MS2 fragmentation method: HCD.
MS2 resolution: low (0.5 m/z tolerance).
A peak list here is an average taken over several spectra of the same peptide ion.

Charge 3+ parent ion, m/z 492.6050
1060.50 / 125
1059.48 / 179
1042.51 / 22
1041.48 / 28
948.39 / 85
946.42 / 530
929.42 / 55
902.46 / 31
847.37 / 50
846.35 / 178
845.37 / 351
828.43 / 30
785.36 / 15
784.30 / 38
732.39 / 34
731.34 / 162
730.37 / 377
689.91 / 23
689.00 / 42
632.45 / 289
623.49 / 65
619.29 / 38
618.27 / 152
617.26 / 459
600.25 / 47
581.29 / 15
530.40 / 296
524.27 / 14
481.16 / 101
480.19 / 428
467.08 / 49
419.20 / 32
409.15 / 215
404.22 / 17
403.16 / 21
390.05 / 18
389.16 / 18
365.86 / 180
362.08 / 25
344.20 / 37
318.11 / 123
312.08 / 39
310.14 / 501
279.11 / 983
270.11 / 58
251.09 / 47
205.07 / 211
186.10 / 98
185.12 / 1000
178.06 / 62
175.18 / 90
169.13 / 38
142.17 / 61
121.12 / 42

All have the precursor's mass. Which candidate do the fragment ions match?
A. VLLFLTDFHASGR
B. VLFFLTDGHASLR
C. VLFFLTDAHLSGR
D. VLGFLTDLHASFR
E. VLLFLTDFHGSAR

VLGFLTDLHASFR (D). The b and y ion matches total 4 for A, 3 for B, 3 for C, 14 for D and 4 for E.

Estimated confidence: confident, 99%
Peak identities: 175.18 y1, 409.15 y3, 205.07 y3^2+, 480.19 y4, 617.26 y5, 730.37 y6, 365.86 y6^2+, 845.37 y7, 946.42 y8, 1059.48 y9, 632.45 y11^2+, 689.00 y12^2+, 270.11 b3, 600.25 y5-17, 828.43 y7-17, 929.42 y8-17, 1041.48 y9-18, 185.12 a2, 530.40 y9^2+ or b5, 481.16 y4 isotope, 618.27 y5 isotope, 731.34 y6 isotope, 846.35 y7 isotope, 1060.50 y9 isotope